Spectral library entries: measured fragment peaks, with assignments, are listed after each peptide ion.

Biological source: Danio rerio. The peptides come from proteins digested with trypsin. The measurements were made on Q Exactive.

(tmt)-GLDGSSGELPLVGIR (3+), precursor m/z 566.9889
654.430 | 100 (y(6));
230.171 | 55 (intact tag);
183.150 | 47 (internal LP-CO);
515.303 | 43 (b(3));
211.144 | 37 (internal LP);
904.458 | 32 (a(8));
932.454 | 30 (b(8));
803.412 | 24 (b(7));
343.255 | 23;
557.378 | 22 (y(5));
444.293 | 21 (y(4));
175.119 | 19 (y(1));
572.323 | 17 (b(4));
328.199 | 16 (y(3)-NH3);
659.356 | 12 (b(5));
102.055 | 11 (immonium E);
376.277 | 11;
456.339 | 11;
978.634 | 11;
287.192 | 11 (b(1));
263.140 | 10;
637.400 | 10 (y(6)-NH3);
173.150 | 9;
372.280 | 8 (a(2));
631.363 | 8 (a(5));
120.081 | 7;
790.509 | 7;
400.279 | 7 (b(2));
315.259 | 7;
346.684 | 7;
170.045 | 7;
677.423 | 7;
452.324 | 6;
158.093 | 6 (y(1)-NH3);
187.072 | 6 (internal GE);
143.119 | 6;
116.071 | 6
Chance of being right: 0.99